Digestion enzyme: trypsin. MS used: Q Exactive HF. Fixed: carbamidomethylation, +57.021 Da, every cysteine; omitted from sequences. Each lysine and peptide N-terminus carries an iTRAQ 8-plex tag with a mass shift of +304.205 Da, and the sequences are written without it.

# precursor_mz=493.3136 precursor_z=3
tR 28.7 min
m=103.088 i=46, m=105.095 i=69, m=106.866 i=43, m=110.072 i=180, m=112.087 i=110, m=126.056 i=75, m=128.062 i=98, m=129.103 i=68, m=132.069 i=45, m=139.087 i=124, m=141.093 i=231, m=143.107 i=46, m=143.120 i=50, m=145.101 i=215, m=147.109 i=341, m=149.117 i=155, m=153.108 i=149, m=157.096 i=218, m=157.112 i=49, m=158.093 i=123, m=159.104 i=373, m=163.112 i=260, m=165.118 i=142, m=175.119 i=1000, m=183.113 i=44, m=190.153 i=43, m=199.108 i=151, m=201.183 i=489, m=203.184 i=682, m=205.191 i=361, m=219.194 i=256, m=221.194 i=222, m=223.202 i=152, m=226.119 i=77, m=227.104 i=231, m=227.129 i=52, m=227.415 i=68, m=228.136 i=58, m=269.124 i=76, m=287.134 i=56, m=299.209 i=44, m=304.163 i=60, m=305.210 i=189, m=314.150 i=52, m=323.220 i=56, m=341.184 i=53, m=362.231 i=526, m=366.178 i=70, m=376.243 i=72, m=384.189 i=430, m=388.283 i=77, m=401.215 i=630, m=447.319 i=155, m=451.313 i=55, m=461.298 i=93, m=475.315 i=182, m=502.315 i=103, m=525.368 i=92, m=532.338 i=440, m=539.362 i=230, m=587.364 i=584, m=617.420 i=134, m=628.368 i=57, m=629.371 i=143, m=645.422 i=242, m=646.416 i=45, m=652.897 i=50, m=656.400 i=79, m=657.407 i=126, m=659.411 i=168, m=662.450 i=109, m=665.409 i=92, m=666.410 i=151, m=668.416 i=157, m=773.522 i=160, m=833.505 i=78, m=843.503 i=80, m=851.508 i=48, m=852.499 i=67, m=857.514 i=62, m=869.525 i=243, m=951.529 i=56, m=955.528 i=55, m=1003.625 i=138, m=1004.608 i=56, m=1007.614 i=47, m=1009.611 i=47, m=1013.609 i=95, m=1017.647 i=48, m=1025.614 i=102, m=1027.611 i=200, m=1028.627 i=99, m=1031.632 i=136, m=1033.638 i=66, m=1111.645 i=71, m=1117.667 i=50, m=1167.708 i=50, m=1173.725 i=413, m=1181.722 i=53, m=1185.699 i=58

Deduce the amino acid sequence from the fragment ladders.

The 3+ precursor at m/z 493.3136 corresponds to a neutral mass of 1476.919 Da.

We read the y series from the C-terminus, starting from water plus a proton (19.018):
y1 175.119: +156.101 = R
y2 304.163: +129.044 = E
y3 401.215: +97.052 = P
y4 833.505: +432.290 = K(+304.21)
y6 1003.625: +170.120 = tentatively A + V, or G + L/I, order unknown
The gap from the last y ion to the whole peptide (MH+) is 474.30, which corresponds to tentatively A + V, or G + L/I, after taking off the terminal +304.21, order unknown

b-ion series, N-terminus onward, starting at 1.007 (a proton):
b1 362.231: +361.224 = G with the terminal +304.21
b2 475.315: +113.084 = L/I
b3 532.338: +57.023 = G
b4 645.422: +113.084 = L/I

Matched peptide: GLGLKPER. Calculated mass: 1476.924 Da. The steps do not tell L from I, so the letters chosen there are not shown by the ladders.

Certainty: 99%
Marked peaks: 175.119 -> y1, 304.163 -> y2, 401.215 -> y3, 833.505 -> y4, 1003.625 -> y6, 502.315 -> y6++, 362.231 -> b1, 475.315 -> b2, 532.338 -> b3, 645.422 -> b4, 539.362 -> b5++, 158.093 -> y1-NH3, 287.134 -> y2-NH3, 384.189 -> y3-NH3, 447.319 -> a2, 112.087 -> imm. R-NH3, 305.210 -> whole tag